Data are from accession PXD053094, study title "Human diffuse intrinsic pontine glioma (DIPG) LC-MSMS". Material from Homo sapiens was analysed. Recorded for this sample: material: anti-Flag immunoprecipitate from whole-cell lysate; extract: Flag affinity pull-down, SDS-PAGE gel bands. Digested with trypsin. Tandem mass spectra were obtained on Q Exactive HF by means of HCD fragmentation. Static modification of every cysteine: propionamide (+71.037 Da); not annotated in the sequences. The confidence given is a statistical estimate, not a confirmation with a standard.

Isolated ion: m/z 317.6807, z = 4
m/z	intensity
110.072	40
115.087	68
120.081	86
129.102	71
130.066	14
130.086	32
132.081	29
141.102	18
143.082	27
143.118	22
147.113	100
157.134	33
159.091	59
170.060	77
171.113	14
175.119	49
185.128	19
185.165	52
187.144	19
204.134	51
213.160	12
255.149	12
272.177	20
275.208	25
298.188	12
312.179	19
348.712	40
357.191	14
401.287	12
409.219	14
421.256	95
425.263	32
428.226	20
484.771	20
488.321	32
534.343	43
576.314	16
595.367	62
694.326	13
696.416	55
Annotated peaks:
H immonium 110.07
y1-H2O 129.10
y1-NH3 130.09
y1 147.11
W immonium 159.09
a2 272.18
y2 275.21
y5^2 357.19
y7^2 428.23
y8^2 484.77
y4 576.31
Best hit: IWLAAHWDKK (99%)
Theoretical neutral mass: 1266.6873 Da
Error: +5.0 ppm
Backbone bonds with an ion: 6 of 9
Source protein: Double-strand-break repair protein rad21 homolog (RAD21, O60216)
Taxon: Homo sapiens